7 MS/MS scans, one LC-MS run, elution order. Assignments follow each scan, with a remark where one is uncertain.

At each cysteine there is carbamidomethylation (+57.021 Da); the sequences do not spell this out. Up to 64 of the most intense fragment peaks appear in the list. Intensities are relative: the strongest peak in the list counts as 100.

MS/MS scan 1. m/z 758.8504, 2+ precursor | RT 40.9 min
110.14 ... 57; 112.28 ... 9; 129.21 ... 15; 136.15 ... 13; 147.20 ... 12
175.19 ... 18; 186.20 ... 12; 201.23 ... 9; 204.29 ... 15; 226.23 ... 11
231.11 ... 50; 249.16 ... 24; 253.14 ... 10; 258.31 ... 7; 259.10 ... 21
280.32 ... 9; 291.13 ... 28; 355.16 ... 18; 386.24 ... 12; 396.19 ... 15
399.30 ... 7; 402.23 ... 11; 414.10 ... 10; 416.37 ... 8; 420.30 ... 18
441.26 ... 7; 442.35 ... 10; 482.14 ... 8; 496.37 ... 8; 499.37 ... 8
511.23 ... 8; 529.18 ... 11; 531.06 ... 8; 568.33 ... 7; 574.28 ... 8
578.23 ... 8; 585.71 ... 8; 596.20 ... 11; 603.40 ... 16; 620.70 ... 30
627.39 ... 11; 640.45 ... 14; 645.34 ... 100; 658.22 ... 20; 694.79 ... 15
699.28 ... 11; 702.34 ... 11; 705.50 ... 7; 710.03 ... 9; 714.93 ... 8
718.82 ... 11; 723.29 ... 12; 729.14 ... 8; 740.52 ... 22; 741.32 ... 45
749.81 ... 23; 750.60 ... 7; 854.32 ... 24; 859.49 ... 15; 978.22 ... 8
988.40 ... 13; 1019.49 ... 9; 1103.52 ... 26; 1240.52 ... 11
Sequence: (+42.01)-AYHDETLPQESGK [moderate]
What each peak is: 110.14 [Imm-H], 129.21 [y1-H2O], 136.15 [Imm-Y], 147.20 [y1], 186.20 [y2-H2O], 204.29 [y2], 249.16 [a2], 259.10 [b2-H2O], 291.13 [y3], 386.24 [a3], 396.19 [b3-H2O], 402.23 [y4-H2O], 414.10 [b3], 420.30 [y4], 511.23 [b4-H2O], 529.18 [b4], 620.70 [y11 2+], 645.34 [y6], 658.22 [b5], 702.34 [y12 2+], 741.32 [b6-H2O], 749.81 [precursor-H2O 2+], 854.32 [b7-H2O], 859.49 [y8], 988.40 [y9], 1103.52 [y10], 1240.52 [y11]

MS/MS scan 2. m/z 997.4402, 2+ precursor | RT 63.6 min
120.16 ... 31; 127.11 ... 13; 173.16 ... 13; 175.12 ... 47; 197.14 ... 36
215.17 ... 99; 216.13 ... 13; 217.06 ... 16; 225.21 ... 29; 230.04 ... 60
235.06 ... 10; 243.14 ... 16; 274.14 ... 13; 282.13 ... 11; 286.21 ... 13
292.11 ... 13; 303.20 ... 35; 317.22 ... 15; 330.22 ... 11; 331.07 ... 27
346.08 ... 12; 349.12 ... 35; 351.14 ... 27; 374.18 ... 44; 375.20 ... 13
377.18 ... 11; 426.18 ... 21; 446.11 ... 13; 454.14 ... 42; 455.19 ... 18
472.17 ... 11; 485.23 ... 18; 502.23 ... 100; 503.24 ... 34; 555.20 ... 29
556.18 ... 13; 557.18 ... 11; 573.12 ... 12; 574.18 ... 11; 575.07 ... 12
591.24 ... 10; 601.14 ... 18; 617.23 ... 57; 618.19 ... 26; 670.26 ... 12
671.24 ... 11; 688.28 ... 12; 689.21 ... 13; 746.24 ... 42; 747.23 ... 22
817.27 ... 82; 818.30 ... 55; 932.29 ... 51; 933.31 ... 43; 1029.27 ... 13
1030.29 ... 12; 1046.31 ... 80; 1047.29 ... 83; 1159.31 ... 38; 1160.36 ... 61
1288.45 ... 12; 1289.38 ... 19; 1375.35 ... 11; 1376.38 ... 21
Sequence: EIGN(+0.98)GFSELNDAEDQAQR [strong]; alternatively EIGNGFSELN(+0.98)DAEDQAQR [very weak]
Error: -0.1 ppm
Cleavages seen: 13 of 17
Residues whose order the peaks leave open: E1-I2, G3-G5, F6-S7
What each peak is for the leading candidate: 120.16 [Imm-F], 175.12 [y1], 215.17 [a2], 243.14 [b2], 282.13 [b3-H2O], 303.20 [y2], 374.18 [y3], 375.20 [y3 13C], 454.14 [b5-H2O], 472.17 [b5], 485.23 [y4-NH3], 502.23 [y4], 503.24 [y4 13C], 591.24 [a6], 601.14 [b6-H2O], 617.23 [y5], 618.19 [y5 13C], 688.28 [b7-H2O or y12 2+], 689.21 [b7-NH3], 746.24 [y6], 747.23 [y6 13C], 817.27 [y7], 818.30 [y7 13C], 932.29 [y8], 1046.31 [y9], 1159.31 [y10], 1160.36 [b11-NH3], 1288.45 [y11]

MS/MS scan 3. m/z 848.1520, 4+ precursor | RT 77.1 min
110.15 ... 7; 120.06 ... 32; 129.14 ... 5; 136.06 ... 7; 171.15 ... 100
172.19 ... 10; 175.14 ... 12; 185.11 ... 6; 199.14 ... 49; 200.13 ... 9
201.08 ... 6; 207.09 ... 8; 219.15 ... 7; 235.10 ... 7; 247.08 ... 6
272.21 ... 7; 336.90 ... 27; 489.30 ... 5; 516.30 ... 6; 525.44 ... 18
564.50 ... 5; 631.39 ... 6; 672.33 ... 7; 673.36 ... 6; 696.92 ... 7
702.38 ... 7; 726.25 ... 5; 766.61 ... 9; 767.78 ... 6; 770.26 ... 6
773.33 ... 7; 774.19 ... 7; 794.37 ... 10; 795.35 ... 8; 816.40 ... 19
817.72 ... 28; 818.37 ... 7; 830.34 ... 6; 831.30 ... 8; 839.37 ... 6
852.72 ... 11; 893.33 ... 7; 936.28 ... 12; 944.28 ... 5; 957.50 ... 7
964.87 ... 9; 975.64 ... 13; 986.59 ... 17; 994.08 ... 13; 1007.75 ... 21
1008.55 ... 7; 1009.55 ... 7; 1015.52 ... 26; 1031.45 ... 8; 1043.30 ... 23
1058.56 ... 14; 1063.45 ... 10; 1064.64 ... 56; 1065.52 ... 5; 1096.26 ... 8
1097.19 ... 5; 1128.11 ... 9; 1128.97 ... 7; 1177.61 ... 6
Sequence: VVFSSSNIHYLQGGSDGTM(+15.99)NNDVYDELVRR isolated at M+1 [strong]
Cleavages seen: 9 of 29
Protein match: Putative tail sheath protein (SPN3US_0256, G5DEZ9)
Protein positions: 356-385
Organism: Salmonella phage
Residues whose order the peaks leave open: S4-I8, H9-Y10, L11-Q12, G13-M19, N20-D25, L27-R29
What each peak is: 110.15 [Imm-H], 120.06 [Imm-F], 136.06 [Imm-Y], 171.15 [a2], 175.14 [y1], 199.14 [b2], 272.21 [y4 2+], 336.90 [y5 2+], 525.44 [y8 2+ or y4-H2O], 672.33 [y5], 696.92 [y11 2+], 816.40 [b8-H2O], 852.72 [y22 3+], 1007.75 [y18 2+], 1015.52 [y27 3+], 1031.45 [y8-H2O], 1064.64 [y28 3+], 1128.11 [y20 2+]

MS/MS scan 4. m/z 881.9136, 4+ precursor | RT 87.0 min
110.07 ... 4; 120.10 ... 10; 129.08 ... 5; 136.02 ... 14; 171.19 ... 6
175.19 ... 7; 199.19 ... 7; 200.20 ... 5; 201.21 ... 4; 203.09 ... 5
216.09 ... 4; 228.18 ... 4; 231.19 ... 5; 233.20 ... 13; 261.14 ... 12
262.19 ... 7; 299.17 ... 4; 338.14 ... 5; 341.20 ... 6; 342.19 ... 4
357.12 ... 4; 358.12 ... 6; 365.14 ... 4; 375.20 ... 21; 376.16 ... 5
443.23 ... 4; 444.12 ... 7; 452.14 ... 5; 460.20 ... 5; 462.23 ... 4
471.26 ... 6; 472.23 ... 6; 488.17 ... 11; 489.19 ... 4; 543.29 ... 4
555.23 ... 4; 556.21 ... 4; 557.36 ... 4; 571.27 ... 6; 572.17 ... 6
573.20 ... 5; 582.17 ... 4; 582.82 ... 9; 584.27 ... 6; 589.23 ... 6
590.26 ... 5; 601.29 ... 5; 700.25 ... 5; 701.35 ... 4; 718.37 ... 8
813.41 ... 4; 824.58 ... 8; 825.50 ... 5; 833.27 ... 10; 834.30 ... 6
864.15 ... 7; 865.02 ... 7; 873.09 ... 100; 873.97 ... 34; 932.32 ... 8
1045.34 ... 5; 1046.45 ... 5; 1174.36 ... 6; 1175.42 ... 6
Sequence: not identified

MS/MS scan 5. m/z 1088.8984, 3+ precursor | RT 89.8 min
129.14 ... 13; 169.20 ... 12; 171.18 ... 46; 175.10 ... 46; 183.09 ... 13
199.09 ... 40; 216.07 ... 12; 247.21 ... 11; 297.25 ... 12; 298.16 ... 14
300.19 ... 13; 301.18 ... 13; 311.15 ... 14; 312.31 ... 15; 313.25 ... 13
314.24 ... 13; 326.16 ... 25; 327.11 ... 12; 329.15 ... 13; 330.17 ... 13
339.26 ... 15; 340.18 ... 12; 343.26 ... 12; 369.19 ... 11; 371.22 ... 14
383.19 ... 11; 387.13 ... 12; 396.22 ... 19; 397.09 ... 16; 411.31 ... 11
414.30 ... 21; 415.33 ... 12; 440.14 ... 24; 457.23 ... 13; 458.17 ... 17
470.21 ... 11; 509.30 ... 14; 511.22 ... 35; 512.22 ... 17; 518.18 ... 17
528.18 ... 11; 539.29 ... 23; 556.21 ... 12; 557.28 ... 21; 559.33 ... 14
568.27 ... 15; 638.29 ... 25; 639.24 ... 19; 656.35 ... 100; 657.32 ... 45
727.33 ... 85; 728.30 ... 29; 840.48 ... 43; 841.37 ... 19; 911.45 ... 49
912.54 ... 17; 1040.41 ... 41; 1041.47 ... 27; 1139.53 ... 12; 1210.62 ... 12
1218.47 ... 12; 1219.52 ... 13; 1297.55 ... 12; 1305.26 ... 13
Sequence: VVN(+0.98)TLGAPIDGKGPVDNDGFSAVEAIAPGVIDR [weak]; alternatively VVNTLGAPIDGKGPVDN(+0.98)DGFSAVEAIAPGVIDR [very weak]; alternatively VVNTLGAPIDGKGPVDNDGFSAVEAIAPGVIDR isolated at M+1 [very weak]
What each peak is for the leading candidate: 171.18 [a2], 175.10 [y1], 199.09 [b2], 314.24 [b3], 511.22 [b5-NH3], 528.18 [b5], 557.28 [a6], 559.33 [y5], 568.27 [b6-NH3], 638.29 [b7-H2O or y6-H2O], 656.35 [y6 or b7], 727.33 [y7], 728.30 [y7 13C], 840.48 [y8], 841.37 [y8 13C], 911.45 [y9], 912.54 [y9 13C], 1040.41 [y10], 1041.47 [y10 13C], 1139.53 [y11], 1210.62 [y12], 1297.55 [y13], 1305.26 [y26 2+ or b27 2+]

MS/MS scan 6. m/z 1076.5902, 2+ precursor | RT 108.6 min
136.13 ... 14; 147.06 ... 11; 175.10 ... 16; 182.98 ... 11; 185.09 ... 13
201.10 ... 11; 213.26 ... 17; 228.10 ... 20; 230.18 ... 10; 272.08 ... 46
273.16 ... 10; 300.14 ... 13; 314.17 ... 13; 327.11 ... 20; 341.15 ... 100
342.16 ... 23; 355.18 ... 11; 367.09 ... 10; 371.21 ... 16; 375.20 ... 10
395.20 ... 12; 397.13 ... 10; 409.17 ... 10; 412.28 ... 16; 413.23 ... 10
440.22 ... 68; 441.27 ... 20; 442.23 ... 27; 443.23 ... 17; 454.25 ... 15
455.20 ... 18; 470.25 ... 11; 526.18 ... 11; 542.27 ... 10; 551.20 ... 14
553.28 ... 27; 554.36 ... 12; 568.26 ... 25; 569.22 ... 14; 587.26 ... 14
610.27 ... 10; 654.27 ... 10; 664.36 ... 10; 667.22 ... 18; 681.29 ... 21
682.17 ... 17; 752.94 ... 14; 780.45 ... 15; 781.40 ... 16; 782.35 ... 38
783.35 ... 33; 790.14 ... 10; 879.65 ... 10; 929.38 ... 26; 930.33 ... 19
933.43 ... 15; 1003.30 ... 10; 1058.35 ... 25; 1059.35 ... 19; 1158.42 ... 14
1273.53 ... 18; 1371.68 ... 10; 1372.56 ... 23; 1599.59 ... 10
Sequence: IVQVIGAVVDVEFPQ(+0.98)DAVPR [weak]
What each peak is: 175.10 [y1], 185.09 [a2], 272.08 [y2], 341.15 [b3], 371.21 [y3], 412.28 [a4], 440.22 [b4], 441.27 [b4 13C], 442.23 [y4], 553.28 [b5], 554.36 [b5 13C], 610.27 [b6], 664.36 [b7-NH3], 681.29 [b7], 780.45 [b8], 783.35 [y7], 1158.42 [y10], 1273.53 [y11], 1372.56 [y12], 1599.59 [y15]

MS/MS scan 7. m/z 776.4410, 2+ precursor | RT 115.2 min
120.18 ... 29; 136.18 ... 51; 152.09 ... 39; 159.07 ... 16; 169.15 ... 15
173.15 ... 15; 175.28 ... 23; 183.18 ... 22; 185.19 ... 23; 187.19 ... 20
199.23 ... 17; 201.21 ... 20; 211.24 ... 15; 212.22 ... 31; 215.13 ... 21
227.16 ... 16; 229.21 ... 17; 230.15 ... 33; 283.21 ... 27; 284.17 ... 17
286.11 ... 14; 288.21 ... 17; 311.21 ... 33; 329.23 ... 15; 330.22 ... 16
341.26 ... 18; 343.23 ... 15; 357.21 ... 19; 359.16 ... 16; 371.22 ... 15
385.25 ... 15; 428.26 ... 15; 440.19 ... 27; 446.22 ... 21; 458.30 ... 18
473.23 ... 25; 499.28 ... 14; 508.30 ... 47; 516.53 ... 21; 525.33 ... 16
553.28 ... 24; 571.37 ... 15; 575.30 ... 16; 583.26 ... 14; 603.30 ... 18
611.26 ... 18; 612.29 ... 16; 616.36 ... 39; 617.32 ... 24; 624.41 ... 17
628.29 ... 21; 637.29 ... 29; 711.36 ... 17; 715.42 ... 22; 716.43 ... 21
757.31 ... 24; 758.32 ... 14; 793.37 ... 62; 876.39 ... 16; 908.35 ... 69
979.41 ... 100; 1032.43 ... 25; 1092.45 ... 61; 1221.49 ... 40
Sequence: SLQESALTPHKALR isolated at M+1 [moderate]
What each peak is: 173.15 [a2], 175.28 [y1], 183.18 [b2-H2O], 201.21 [b2], 288.21 [y2], 311.21 [b3-H2O], 329.23 [b3], 341.26 [y3-H2O], 359.16 [y3], 440.19 [b4-H2O], 458.30 [b4], 616.36 [b6], 624.41 [y5], 711.36 [b7-H2O]

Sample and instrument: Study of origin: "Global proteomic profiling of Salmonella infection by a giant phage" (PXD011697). organism=Salmonella phage SPN3US. Conditions of this sample: material: cells; medium: M9CA medium with glucose. The sample was digested using trypsin. Data acquired on Orbitrap Fusion Lumos. Fragment m/z values are accurate only to about 0.5.